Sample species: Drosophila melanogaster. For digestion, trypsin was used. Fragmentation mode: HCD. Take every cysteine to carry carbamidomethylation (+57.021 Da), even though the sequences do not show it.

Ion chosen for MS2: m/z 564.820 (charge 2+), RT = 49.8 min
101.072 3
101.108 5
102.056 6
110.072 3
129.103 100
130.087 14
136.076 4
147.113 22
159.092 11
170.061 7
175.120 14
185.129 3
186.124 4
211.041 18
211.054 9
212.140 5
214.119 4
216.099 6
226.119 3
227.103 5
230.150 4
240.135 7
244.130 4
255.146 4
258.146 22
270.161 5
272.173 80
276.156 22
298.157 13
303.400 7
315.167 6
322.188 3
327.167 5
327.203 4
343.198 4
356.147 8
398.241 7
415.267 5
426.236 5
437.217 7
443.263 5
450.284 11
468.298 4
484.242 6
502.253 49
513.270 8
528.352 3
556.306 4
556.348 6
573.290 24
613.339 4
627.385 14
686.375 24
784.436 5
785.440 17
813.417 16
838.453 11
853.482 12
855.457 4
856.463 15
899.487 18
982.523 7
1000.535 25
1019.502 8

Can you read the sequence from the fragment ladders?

The precursor at m/z 564.820 with charge 2+ has a neutral mass of 1127.625 Da.

Beginning at water plus a proton (19.018), read the y ions from the C-terminus:
y1 147.113: +128.095 = K
y2 276.156: +129.043 = E
y4 502.253: +226.097 = a mass that would fit E + P
y5 573.290: +71.037 = A
y6 686.375: +113.085 = L/I
y7 785.440: +99.065 = V
y8 899.487: +114.047 = N
y9 1000.535: +101.048 = T
MH+ exceeds the last y ion by 128.10, corresponding to K

We read the b series from the N-terminus, starting from a proton (1.007):
b2 230.150: +229.143 = a mass that would fit K + T
b4 443.263: +213.113 = a mass that would fit G + R, or N + V
b5 556.348: +113.085 = L/I
b6 627.385: +71.037 = A
b8 853.482: +226.097 = a mass that would fit E + P
b9 982.523: +129.041 = E
The gap from the last b ion to the whole peptide (MH+, less water) is 128.10, which corresponds to K

Sequence with mass gaps: KTNVLA(226.097 Da)EK. L stands for leucine or isoleucine, which have the same mass.

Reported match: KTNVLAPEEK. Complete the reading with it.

Gap 226.097 -> PE (226.095)
The peptide's calculated mass is 1127.619 Da.

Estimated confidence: very strong, 99%
Peak identities: 147.113 = y_1, 276.156 = y_2, 502.253 = y_4, 573.290 = y_5, 686.375 = y_6, 785.440 = y_7, 899.487 = y_8, 1000.535 = y_9, 230.150 = b_2, 443.263 = b_4, 556.348 = b_5, 627.385 = b_6, 853.482 = b_8, 982.523 = b_9, 129.103 = y_1-H2O, 130.087 = y_1-NH3, 258.146 = y_2-H2O, 484.242 = y_4-H2O, 212.140 = b_2-H2O, 327.167 = b_3-NH3, 426.236 = b_4-NH3, 270.161 = b_5-NH3 2+, 101.108 = a_1, 415.267 = a_4, 528.352 = a_5, 556.306 = prec-NH3 2+, 185.129 = internal-LA, 186.124 = internal-NV-CO, 214.119 = internal-NV, 216.099 = internal-TN, 227.103 = internal-PE, 315.167 = internal-TNV, 327.203 = internal-NVL, 356.147 = internal-PEE, 398.241 = internal-NVLA, 102.056 = imm E